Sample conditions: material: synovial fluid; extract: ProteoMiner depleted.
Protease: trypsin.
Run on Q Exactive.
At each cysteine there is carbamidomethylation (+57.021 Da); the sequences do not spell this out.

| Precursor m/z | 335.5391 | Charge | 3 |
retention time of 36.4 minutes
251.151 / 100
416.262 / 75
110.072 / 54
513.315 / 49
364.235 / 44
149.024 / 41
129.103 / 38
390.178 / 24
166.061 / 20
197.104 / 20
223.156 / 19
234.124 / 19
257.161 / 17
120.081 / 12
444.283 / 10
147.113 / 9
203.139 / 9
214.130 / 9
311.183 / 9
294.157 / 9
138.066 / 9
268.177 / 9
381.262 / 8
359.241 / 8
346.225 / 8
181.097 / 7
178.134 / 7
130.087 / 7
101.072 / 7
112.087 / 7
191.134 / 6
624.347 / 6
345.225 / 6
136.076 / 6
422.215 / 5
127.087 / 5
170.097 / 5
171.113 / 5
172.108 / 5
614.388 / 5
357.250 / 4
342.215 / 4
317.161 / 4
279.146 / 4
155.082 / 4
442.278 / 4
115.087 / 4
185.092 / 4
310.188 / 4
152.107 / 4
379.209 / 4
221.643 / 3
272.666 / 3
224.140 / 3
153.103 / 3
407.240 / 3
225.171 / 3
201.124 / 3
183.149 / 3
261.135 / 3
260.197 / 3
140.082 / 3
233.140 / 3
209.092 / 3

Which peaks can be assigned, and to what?
101.072: imm Q | 110.072: imm H | 112.087: imm R-17 | 127.087: internal PG-28 | 155.082: internal PG | 203.139: y2 | 214.130: internal GR | 223.156: a2 | 233.140: b2-18 | 251.151: b2 | 257.161: y5^2 | 311.183: internal PGR | 342.215: y3-17 | 346.225: b3-18 | 359.241: y3 | 364.235: b3 | 379.209: internal HLQ | 416.262: y4 | 513.315: y5 | 624.347: y6-17

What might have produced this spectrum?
{"LHLQPGRLA": "99%"}

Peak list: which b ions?
b2 and b3.